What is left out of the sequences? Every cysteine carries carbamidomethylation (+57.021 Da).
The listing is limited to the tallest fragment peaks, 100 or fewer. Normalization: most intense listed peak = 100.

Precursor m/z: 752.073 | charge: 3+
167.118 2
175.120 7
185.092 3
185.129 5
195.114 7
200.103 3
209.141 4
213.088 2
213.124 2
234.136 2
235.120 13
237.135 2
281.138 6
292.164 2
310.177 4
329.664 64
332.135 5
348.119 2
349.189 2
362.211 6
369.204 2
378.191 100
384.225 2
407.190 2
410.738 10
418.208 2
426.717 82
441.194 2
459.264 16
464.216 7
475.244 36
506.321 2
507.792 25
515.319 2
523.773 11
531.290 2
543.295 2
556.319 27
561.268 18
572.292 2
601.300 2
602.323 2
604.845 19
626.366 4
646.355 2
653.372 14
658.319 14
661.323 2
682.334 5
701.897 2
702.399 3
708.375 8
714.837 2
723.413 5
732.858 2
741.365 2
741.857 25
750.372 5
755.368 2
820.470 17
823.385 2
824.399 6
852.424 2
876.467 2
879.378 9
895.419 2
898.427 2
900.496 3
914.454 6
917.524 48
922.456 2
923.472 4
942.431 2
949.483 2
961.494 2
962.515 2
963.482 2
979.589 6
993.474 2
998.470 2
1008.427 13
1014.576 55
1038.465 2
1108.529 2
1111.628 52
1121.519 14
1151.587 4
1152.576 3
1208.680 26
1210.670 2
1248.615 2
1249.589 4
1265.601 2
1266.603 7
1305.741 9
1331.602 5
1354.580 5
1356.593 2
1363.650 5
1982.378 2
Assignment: PDGPPPPPPPPPPPPPPPGLSPR (prob. 0.60); else DPGPPPPPPPPPPPPPPPGLSPR (prob. 0.15); else other (prob. 0.25)
Ions assigned under the best match:
175.120: y1
626.366: y6
723.413: y7
362.211: y7++
820.470: y8
410.738: y8++
917.524: y9
459.264: y9++
1014.576: y10
507.792: y10++
1111.628: y11
556.319: y11++
1208.680: y12
604.845: y12++
1305.741: y13
653.372: y13++
701.897: y14++
213.088: b2
464.216: b5
561.268: b6
658.319: b7
755.368: b8
852.424: b9
949.483: b10
900.496: y9-NH3
185.092: a2
167.118: internal PP-CO
195.114: internal PP
292.164: internal PPP
349.189: internal GPPP
543.295: internal PPPPPG
702.399: y14++ iso1

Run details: Taxon: Homo sapiens. Recorded for this sample: treatment: SP1 motif DNA; method: label-free. The digestion used trypsin. Dissociation method: HCD.